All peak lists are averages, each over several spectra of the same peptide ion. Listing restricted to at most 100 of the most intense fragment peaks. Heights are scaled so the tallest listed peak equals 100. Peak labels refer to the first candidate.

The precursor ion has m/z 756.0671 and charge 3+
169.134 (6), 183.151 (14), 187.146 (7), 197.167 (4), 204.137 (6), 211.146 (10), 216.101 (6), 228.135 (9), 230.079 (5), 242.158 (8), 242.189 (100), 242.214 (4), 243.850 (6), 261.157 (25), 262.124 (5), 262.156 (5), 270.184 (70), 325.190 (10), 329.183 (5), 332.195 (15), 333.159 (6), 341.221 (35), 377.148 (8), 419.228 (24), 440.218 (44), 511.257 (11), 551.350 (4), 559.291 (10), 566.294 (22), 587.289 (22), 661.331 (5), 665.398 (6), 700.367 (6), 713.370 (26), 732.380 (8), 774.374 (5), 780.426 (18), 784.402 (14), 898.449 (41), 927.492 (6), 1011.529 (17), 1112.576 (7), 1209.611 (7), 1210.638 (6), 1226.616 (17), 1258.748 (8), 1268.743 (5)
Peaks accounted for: 204.137 y(2)+ +GK; 261.157 y(3)+ +G; 332.195 y(4)+ +A; 419.228 y(5)+ +S; 566.294 y(6)+ +F; 713.370 y(7)+ +F; 784.402 y(8)+ +A; 898.449 y(9)+ +N; 1011.529 y(10)+ +L; 1112.576 y(11)+ +T; 1226.616 y(12)+ +N; 270.184 b(2)+ +(cam)-VL; 341.221 b(3)+ +A; 551.350 b(5)+ +PI; 665.398 b(6)+ +N; 780.426 b(7)+ +D; 927.492 b(8)+ +F; 1209.611 y(12)-NH3+; 242.189 a(2)+; 183.151 int. PI-CO; 211.146 int. PI; 216.101 int. NT; 228.135 int. IN; 230.079 int. ND; 325.190 int. PIN; 329.183 int. INT; 333.159 int. NAF; 377.148 int. NDF; 440.218 int. PIND; 587.289 int. PINDF; 700.367 int. PINDFI; 262.156 y(3)+ 13C
Possible peptides:
- (cam)-VLAPINDFINTLNAFFSAGGK [almost certain, 99%]
PTMs: carbamidomethylation on the N-terminus; Chemical formula: C105H160N26O30; Protein match: Shikimate dehydrogenase (NADP(+)) (aroE, P15770); Protein positions: 36-56; Protein's organism: Escherichia coli; Order not fixed by the main ion series: V1-L2, P4-I5, G20-K21

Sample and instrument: The sample analysed here came from Escherichia coli. Fragmented by HCD.